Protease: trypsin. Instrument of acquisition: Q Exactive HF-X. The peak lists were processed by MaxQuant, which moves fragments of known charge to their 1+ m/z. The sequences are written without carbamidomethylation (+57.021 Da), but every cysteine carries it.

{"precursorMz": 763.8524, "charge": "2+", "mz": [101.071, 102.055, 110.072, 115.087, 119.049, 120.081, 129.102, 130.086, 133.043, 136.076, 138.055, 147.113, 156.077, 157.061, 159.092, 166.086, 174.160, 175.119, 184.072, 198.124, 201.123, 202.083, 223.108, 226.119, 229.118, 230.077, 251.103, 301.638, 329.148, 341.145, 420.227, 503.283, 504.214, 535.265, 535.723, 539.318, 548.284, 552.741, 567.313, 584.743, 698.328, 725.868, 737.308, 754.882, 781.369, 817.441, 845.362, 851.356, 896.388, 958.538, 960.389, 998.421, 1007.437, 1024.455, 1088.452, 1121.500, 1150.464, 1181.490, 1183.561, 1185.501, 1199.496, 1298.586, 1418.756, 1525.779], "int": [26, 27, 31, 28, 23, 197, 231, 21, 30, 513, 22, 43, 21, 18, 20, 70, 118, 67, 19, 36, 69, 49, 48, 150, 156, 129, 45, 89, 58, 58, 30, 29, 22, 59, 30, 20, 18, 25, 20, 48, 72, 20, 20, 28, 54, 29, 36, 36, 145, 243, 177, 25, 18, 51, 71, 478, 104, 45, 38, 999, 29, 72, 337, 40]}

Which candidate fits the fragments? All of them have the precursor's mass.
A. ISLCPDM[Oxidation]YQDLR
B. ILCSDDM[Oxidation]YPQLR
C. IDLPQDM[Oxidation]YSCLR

C, that is, IDLPQDM[Oxidation]YSCLR. Series b and y, matched ions: 2 for A, 1 for B and 10 for C.

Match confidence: 99%
Annotated peaks: [(101.071, "immonium Q"), (133.043, "immonium C(cam)"), (136.076, "immonium Y"), (175.119, "y1"), (198.124, "int PQ-CO"), (201.123, "a2"), (223.108, "int YS-CO"), (226.119, "int PQ"), (229.118, "b2"), (251.103, "int YS"), (341.145, "int PQD"), (535.265, "y4"), (535.723, "y8-H2O²⁺"), (539.318, "a5"), (567.313, "b5"), (584.743, "y9-NH3²⁺"), (698.328, "y5"), (781.369, "y6-CH4SO"), (845.362, "y6"), (896.388, "y7-CH4SO"), (960.389, "y7"), (1024.455, "y8-CH4SO"), (1088.452, "y8"), (1121.500, "y9-CH4SO"), (1185.501, "y9"), (1298.586, "y10")]